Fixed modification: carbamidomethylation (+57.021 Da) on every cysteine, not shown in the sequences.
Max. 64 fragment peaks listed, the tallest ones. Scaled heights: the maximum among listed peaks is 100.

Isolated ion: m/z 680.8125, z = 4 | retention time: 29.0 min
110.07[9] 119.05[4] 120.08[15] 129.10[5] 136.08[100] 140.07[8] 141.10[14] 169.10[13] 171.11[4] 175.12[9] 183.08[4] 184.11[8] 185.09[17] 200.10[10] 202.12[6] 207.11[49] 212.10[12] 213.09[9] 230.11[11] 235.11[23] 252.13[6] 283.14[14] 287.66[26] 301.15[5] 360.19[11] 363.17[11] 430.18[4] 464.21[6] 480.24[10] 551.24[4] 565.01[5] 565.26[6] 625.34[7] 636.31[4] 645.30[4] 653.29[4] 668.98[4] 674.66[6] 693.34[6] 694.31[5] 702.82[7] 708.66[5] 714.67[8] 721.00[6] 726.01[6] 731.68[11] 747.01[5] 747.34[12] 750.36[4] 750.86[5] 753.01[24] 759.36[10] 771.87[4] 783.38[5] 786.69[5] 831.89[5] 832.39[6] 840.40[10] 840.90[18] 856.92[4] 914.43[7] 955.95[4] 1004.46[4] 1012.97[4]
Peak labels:
  287.66 y4 2+
  480.24 y7 2+ +NRD
  653.29 y10 2+ +ACD
  702.82 y11 2+ +V
  759.36 y12 2+ +I
  840.90 y13 2+ +Y
  914.43 y14 2+ +F
  753.01 y18 3+
  786.69 y19 3+ +T
  235.11 b2 +YA
  363.17 b3 +Q
  464.21 b4 +T
  694.31 y11-NH3 2+
  750.36 y12-H2O 2+
  750.86 y12-NH3 2+
  831.89 y13-H2O 2+
  832.39 y13-NH3 2+
  207.11 a2
  141.10 internal PA-CO
  169.10 internal PA
  171.11 internal VA
  200.10 internal AQ
  202.12 internal QT-CO
  212.10 internal QT-H2O
  230.11 internal QT
  283.14 internal PAN
  301.15 internal AQT
  430.18 internal PANM(ox)
  120.08 imm F
  136.08 imm Y
Plausible peptides:
1) YAQTPANM(ox)FYIVACDNRDQRRD (high, 90%)
Modifications: oxidation on M8
Molecular formula: C114H174N36O38S2
Theoretical neutral mass: 2719.2231 Da
Mass error: -0.8 ppm
Share of listed intensity explained: 66%
Protein: Non-secretory ribonuclease (RNASE2, P10153)
Location: 125-146
Taxon: Homo sapiens

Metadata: The origin of the sample is Homo sapiens. The sample: material: urine; clinical group: healthy; extract: protein fraction (ultrafiltration retentate, digested); fraction: fraction 7-9; method: LC-MS/MS, Q Exactive. Method used for fragmentation: HCD.